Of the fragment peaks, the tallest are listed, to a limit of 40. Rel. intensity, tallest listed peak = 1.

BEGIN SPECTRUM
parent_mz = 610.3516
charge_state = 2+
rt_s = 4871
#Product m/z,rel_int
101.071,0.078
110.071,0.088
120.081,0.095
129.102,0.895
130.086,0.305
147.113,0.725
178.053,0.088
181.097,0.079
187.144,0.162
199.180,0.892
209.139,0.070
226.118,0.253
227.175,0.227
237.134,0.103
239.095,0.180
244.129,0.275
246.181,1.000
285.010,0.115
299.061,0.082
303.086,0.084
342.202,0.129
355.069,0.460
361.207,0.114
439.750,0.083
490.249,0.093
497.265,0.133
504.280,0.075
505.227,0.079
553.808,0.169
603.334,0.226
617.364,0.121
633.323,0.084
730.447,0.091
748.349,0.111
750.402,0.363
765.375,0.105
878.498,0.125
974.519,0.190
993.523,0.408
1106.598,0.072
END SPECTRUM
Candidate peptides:
1) LLDKFLEDVK (0.99)
Mass error: +2.2 ppm; Matched intensity: 76%; Bonds covered: 9 of 9; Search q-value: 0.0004; Observed mass: 1218.689 Da
Fragment annotation:
y2+ 246.181
y1-H2O+ 129.102
a2+ 199.180
y1+ 147.113
y8+ 993.523
y6+ 750.402
y1-NH3+ 130.086
DK internal 244.129
b2+ 227.175
y5+ 603.334
b8+ 974.519
y9++ 553.808
y8++ 497.265
b3+ 342.202
y7+ 878.498
b5+ 617.364
y3+ 361.207
F immonium 120.081
y4+ 490.249
b6+ 730.447
y7++ 439.750
FLED internal 505.227
LDKF internal 504.280
y9+ 1106.598

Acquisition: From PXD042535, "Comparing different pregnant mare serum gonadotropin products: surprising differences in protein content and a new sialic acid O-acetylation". Source species: Equus caballus. Sample details: material: pregnant mare serum gonadotropin product; product: company D. Digestion was done with trypsin. The mass spectrometer used for acquisition was Q Exactive.